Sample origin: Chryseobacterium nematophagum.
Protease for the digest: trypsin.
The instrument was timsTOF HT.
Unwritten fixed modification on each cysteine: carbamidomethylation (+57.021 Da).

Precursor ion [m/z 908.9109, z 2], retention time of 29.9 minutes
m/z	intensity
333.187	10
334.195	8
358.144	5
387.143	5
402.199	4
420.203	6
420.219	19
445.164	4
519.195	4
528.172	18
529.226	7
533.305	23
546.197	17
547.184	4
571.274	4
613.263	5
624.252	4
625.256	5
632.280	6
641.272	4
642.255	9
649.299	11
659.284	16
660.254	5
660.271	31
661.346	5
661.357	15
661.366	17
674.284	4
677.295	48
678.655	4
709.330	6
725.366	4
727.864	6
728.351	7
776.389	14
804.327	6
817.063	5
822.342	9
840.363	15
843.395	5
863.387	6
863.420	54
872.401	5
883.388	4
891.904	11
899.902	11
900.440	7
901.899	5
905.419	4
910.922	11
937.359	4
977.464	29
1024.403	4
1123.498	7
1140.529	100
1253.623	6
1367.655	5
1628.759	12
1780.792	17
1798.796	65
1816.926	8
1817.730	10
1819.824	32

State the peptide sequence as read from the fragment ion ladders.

Since the precursor at m/z 908.9109 has charge 2+, its neutral mass is 1815.807 Da.

The y ions, taken from the C-terminus, build up from water plus a proton (19.018):
y? 333.187: +314.169 = a gap, perhaps K + W
y? 420.219: +87.032 = S
y? 533.305: +113.086 = L/I
y? 661.366: +128.061 = a gap, perhaps Q, or A + G
y? 776.389: +115.023 = D
y? 863.420: +87.031 = S
y? 977.464: +114.044 = N
y? 1140.529: +163.065 = Y
y? 1253.623: +113.094 = L/I
y? 1367.655: +114.032 = N
y? 1628.759: +261.104 = a gap, perhaps F + N
What is left from the last y ion to MH+: 188.06 = a gap, perhaps G + M

Reading the b ions from the N-terminus, with a proton (1.007) as the start:
b? 677.295: +676.288 = a gap, not read here
b? 840.363: +163.068 = Y

What the steps support is <gap 188.06><gap 261.104>NLYNSD<gap 128.061>LS<gap 314.169>; they leave the rest open. L stands for leucine or isoleucine, which have the same mass.

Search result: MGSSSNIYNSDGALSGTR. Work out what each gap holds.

MG weighs 188.062, for the gap of 188.06.
SSS weighs 261.096, for the gap of 261.104.
GA weighs 128.059, for the gap of 128.061.
GTR weighs 314.170, for the gap of 314.169.
Calculated mass 1815.806 Da; observed 1815.807 Da.

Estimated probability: 99%
Assigned peaks: y11 (1140.529); y9 (863.420); b7 (677.295); b7-NH3 (660.271); y10 (977.464); y5 (533.305); y4 (420.219); b6-H2O (546.197); y7 (661.366); b7-H2O (659.284); b8 (840.363); y8 (776.389); y16 (1628.759); a7 (649.299); prec-H2O++ (899.902); y3 (333.187); b8-H2O (822.342); y11-NH3 (1123.498); y12 (1253.623); y17++ (843.395); y13 (1367.655); b10-NH3 (1024.403); b6-NH3 (547.184); b9-NH3 (937.359); int. SSNI (402.199)